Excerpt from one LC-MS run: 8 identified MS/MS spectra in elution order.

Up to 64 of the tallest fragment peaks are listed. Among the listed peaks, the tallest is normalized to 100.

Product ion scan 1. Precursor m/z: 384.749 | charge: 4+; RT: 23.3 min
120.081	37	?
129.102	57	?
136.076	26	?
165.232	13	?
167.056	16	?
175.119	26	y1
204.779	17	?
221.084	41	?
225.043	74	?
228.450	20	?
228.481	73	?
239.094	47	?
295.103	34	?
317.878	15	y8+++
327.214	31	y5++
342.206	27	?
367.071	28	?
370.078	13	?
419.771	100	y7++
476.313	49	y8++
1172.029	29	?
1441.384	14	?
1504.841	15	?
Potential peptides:
1. KELTLLGKPKRPR (0.90)

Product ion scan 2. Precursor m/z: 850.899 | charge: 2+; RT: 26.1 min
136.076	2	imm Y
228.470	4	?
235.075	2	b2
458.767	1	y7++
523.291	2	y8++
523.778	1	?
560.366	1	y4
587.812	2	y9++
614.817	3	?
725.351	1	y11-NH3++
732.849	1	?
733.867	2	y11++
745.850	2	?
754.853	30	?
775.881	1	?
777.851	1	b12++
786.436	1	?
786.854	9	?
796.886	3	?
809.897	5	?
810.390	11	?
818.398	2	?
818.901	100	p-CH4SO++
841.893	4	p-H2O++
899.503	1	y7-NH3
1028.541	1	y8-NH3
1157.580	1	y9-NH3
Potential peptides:
1. SM(ox)YEEEINETRRK (0.90)

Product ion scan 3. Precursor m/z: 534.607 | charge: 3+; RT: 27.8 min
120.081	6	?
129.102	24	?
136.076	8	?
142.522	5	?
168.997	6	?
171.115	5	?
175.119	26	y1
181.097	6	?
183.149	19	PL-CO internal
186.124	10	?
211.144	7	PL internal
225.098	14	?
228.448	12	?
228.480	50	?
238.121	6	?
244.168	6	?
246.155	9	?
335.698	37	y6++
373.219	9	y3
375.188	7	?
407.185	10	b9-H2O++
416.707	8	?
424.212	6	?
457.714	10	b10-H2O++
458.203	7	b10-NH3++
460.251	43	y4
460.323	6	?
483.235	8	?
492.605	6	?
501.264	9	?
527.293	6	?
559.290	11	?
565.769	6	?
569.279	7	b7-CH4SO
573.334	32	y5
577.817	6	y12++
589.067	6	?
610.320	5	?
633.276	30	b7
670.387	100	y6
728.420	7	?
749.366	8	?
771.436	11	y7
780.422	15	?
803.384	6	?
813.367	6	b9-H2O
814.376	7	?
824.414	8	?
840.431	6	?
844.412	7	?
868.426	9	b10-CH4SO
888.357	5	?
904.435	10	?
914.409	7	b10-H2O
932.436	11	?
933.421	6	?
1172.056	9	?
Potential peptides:
1. M(ox)GSRAGGPTTPLSPTR (0.99)

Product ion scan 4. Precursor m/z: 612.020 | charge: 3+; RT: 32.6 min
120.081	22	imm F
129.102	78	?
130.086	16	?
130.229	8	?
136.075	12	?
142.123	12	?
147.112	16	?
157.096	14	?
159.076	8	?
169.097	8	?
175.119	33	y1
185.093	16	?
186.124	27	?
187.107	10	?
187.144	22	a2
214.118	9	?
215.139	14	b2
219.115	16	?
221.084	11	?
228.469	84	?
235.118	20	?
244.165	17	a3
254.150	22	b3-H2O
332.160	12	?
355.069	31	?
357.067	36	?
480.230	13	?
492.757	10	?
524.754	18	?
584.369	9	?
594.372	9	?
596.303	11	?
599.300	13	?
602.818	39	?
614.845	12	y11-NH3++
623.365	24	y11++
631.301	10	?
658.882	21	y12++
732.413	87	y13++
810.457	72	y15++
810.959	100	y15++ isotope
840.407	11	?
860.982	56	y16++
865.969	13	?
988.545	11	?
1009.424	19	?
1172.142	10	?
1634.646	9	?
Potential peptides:
1. LTGVFAPRPSTGPHKLR (0.90)

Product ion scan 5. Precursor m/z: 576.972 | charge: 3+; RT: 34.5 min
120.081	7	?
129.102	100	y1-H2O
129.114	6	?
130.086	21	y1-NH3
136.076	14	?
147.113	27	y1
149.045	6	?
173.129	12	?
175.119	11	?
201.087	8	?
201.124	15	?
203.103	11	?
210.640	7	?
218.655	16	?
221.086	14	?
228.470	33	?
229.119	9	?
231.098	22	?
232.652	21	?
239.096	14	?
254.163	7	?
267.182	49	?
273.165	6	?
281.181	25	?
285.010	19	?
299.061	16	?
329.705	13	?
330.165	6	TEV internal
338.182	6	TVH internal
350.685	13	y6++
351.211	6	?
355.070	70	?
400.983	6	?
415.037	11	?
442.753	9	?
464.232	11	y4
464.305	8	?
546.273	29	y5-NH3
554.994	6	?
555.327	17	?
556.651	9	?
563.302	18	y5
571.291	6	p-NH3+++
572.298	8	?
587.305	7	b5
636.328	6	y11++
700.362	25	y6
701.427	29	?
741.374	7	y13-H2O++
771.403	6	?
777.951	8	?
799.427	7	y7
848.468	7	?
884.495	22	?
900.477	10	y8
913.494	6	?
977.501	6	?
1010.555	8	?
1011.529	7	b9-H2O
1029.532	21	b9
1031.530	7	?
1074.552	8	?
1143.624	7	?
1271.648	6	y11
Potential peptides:
1. KTEVEIETVHVSTEK (0.99)

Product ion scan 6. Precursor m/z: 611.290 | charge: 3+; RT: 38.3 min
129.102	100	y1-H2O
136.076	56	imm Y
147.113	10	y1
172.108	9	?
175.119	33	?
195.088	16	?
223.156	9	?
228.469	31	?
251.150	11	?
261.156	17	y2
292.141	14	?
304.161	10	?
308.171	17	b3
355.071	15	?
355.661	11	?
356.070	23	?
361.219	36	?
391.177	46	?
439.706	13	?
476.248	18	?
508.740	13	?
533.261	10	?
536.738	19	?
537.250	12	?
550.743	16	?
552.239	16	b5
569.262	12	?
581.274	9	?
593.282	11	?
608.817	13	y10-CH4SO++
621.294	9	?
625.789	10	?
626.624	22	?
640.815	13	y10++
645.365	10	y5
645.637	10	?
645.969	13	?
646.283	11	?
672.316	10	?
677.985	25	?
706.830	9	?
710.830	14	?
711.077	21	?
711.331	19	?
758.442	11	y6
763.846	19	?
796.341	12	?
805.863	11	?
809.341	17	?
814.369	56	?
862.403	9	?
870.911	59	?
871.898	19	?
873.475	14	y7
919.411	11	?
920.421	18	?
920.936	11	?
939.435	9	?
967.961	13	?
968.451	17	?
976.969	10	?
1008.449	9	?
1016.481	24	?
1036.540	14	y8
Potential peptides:
1. VAHEDPM(ox)YDIIRDNK (0.90)

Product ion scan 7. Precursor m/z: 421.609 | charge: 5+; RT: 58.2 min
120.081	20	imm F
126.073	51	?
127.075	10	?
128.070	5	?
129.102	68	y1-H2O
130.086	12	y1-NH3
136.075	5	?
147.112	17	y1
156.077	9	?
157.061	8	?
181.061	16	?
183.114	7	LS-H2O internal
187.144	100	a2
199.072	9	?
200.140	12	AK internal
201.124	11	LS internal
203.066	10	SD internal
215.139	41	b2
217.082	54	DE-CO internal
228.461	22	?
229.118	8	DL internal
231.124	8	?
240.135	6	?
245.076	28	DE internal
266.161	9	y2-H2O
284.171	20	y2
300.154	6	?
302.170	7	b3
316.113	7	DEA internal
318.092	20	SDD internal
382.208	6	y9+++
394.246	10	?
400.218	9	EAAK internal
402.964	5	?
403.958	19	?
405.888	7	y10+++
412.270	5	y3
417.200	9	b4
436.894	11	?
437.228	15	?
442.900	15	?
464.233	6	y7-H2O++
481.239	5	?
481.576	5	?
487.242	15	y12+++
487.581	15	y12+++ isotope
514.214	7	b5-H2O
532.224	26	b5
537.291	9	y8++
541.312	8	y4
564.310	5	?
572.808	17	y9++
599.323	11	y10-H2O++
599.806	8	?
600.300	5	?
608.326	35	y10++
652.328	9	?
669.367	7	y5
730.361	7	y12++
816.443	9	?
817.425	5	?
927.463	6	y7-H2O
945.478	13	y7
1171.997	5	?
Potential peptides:
1. TLSDDLDEAAKEFQEKHK (0.99)

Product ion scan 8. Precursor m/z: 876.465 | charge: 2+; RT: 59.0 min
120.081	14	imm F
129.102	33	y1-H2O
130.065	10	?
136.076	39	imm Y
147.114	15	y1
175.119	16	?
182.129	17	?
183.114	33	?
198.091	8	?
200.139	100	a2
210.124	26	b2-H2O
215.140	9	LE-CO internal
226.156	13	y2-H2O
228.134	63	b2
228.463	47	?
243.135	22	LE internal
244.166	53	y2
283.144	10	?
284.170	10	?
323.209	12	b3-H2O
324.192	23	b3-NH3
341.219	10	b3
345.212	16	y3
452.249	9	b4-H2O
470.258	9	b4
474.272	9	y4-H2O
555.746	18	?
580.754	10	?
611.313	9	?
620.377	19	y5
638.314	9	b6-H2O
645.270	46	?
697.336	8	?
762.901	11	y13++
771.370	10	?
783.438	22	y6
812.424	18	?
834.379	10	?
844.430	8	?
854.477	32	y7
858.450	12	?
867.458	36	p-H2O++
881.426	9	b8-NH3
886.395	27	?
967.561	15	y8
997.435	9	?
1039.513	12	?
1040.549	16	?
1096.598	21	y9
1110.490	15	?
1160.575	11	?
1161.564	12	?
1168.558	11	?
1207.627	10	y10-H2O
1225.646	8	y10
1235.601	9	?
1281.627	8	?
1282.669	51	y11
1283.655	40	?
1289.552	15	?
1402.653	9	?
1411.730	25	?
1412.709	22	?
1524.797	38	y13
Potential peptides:
1. QVLEGEEIAYKFTPK (0.99)

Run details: Sample from Homo sapiens. Sample details: strain: HEK-293T; material: nuclear extract; extract: mNeonGreen-Trap immunoprecipitation. Digestion: trypsin. The peptide ions were fragmented by HCD; the mass spectrometer was Orbitrap Exploris 480.